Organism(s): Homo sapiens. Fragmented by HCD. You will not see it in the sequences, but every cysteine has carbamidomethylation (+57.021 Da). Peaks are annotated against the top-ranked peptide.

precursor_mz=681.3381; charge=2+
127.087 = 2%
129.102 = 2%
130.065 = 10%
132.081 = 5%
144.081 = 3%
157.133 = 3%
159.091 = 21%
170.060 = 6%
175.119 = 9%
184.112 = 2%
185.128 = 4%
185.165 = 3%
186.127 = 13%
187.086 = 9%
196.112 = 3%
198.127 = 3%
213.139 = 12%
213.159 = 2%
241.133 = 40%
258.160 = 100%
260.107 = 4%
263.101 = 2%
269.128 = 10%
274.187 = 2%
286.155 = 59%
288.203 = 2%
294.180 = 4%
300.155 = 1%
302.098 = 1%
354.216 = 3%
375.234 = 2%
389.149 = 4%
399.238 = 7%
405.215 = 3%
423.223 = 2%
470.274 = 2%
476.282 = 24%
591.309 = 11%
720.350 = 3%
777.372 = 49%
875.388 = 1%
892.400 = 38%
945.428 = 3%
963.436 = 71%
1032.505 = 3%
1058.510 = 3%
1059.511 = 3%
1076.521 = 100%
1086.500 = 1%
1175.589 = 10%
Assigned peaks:
internal IA-CO 157.13
immonium W 159.09
y1 175.12
internal IA 185.13
internal VI-CO 185.17
internal VI 213.16
a2 258.16
y2 274.19
b2 286.16
internal IAD 300.16
internal DGE 302.10
y3 375.23
b3 399.24
b4 470.27
y4 476.28
y5 591.31
y6 720.35
y7 777.37
y8 892.40
y9-H2O 945.43
y9 963.44
y10-H2O 1058.51
y10-H2O+i 1059.51
y10 1076.52
y11 1175.59
Possible peptides:
#1 WVIADGEDTTVR 0.99
PTMs: none; Molecular formula: C59H92N16O21; Error: -0.5 ppm; Explained intensity: 78%; Bonds covered: 11 of 11; From protein: Deoxyribonuclease-1-like 1 (DNASE1L1, P49184); Location: 208-219; Measured neutral mass: 1360.662 Da